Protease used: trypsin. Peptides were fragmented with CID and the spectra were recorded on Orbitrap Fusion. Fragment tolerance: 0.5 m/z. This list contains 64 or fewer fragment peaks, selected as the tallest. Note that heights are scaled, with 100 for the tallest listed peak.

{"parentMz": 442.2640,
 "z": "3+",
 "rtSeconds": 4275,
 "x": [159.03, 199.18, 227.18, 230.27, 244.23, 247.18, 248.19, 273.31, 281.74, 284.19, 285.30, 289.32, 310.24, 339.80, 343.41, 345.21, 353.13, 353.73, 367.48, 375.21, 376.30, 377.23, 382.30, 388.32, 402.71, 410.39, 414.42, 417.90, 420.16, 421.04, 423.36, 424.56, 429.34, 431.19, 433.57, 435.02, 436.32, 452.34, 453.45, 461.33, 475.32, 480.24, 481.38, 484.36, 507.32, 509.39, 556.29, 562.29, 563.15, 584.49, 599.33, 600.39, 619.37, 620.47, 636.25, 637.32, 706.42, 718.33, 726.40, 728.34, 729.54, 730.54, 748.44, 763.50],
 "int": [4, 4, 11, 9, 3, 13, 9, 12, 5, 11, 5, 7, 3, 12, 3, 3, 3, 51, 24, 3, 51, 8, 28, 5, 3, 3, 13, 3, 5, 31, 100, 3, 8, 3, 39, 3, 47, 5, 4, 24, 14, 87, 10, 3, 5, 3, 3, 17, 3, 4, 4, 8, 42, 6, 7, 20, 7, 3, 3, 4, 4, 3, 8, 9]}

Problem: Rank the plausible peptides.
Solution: [TMT6plex]-HLPEGWK[TMT6plex]
Match probability: 99%

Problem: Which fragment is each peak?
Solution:
  423.36 y(5)++
  480.24 b(2) or y(6)++
  353.73 b(4)++
  376.30 y(1)
  436.32 parent-H2O+++
  619.37 y(3)
  382.30 b(5)++
  367.48 b(1)
  562.29 y(2)
  475.32 b(6)++
  414.42 y(5)-H2O++
  763.50 b(5)
  748.44 y(4)
  377.23 y(1) 13C
  706.42 b(4)
  620.47 y(3) 13C
  452.34 a(2)
  159.03 immonium W
  563.15 y(2) 13C